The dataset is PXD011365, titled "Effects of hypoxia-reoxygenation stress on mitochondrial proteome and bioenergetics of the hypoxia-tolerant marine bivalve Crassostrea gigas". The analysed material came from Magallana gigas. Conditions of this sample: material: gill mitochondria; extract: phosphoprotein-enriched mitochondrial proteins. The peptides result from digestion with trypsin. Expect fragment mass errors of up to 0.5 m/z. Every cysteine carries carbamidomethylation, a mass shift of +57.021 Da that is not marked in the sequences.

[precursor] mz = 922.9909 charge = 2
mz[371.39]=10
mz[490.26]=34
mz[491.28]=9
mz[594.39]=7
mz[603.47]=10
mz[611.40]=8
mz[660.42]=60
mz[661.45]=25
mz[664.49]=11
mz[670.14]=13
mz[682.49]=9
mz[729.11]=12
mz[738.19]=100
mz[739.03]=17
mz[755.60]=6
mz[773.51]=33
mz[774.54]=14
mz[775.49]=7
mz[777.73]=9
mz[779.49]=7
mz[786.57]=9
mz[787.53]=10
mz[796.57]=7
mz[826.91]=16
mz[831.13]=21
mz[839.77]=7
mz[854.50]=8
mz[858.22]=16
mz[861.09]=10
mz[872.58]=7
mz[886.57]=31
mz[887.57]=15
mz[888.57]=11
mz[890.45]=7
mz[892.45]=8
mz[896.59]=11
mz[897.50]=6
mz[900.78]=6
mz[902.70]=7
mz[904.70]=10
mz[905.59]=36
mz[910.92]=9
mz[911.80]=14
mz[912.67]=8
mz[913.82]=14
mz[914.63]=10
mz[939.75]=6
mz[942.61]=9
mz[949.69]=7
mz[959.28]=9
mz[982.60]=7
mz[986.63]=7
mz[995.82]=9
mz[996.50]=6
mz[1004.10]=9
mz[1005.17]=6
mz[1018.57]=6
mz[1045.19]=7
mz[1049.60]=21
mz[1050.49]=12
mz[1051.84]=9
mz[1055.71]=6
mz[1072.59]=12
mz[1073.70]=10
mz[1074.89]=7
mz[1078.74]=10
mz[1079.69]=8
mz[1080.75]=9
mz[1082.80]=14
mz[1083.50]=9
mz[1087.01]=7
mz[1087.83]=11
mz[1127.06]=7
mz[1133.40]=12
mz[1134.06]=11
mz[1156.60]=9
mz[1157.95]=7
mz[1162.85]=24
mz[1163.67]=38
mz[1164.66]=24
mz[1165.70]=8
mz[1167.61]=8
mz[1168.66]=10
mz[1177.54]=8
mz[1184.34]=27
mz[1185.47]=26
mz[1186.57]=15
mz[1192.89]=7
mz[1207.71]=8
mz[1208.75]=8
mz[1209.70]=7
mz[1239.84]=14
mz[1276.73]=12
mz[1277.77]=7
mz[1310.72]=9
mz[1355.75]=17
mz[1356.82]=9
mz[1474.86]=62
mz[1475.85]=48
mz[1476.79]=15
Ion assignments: 490.26 -> y4; 603.47 -> y5; 660.42 -> y6; 773.51 -> y7; 886.57 -> y8; 1049.60 -> y9; 1163.67 -> y10; 1276.73 -> y11; 1474.86 -> y13; 738.19 -> y13++; 831.13 -> y15++; 371.39 -> b4; 682.49 -> b7; 796.57 -> b8; 1072.59 -> b10; 1355.75 -> b13; 755.60 -> y7-H2O; 664.49 -> b7-H2O; 779.49 -> b8-NH3; 942.61 -> b9-NH3; 1055.71 -> b10-NH3; 1167.61 -> b11-H2O; 1168.66 -> b11-NH3; 491.28 -> y4 isotope; 661.45 -> y6 isotope; 774.54 -> y7 isotope; 887.57 -> y8 isotope; 1050.49 -> y9 isotope; 1073.70 -> b10 isotope; 1164.66 -> y10 isotope; 1277.77 -> y11 isotope; 1356.82 -> b13 isotope; 1475.85 -> y13 isotope
Ranking:
1. LAGEPTLNYLLGIEEGR | confident, 99%
Mods: none | Theoretical neutral mass: 1843.9680 Da | Bond coverage: 10 of 16 | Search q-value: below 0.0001 | Observed mass: 1843.967 Da